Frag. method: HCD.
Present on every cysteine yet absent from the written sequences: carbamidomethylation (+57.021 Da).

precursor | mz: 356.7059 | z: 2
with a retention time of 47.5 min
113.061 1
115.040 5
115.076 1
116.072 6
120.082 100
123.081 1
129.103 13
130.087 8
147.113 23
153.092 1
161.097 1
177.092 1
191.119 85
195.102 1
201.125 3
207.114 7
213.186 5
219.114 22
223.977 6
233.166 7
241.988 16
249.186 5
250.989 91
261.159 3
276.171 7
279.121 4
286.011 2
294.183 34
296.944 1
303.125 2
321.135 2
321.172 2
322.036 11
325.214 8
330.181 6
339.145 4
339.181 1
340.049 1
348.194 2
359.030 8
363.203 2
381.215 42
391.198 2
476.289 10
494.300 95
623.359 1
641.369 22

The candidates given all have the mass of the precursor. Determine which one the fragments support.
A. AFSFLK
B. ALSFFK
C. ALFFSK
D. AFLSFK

Select D (AFLSFK). Tally of matched b and y ions: 4 for A, 3 for B, 3 for C and 6 for D.

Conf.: 99%
Ion assignments:
m/z 120.082: F immonium
m/z 129.103: y1-H2O+
m/z 130.087: y1-NH3+
m/z 147.113: y1+
m/z 191.119: a2+
m/z 201.125: int(LS)
m/z 219.114: b2+
m/z 233.166: int(FL-CO)
m/z 261.159: int(FL)
m/z 276.171: y2-H2O+
m/z 294.183: y2+
m/z 348.194: precursor-NH3++
m/z 363.203: y3-H2O+
m/z 381.215: y3+
m/z 476.289: y4-H2O+
m/z 494.300: y4+
m/z 623.359: y5-H2O+
m/z 641.369: y5+